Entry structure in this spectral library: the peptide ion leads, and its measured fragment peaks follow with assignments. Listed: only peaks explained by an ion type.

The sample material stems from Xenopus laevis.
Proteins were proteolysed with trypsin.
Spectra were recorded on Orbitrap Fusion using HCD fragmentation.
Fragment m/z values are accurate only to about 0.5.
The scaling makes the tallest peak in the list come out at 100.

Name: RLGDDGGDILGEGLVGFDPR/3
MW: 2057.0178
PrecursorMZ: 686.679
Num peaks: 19
129.06 22 a1
136.03 11 b2²⁺
175.00 9 y1
272.15 100 y2
591.21 19 y5
592.40 10 y5 13C
690.23 20 y6
691.24 10 y6 13C
786.20 32 b8
787.27 18 b8 13C
860.26 13 y8
899.30 24 b9
900.32 16 b9 13C
1012.33 14 b10
1013.33 7 b10 13C
1046.46 11 y10
1047.45 8 y10 13C
1069.41 9 b11
1255.45 10 b13
How sure: near certain, 99%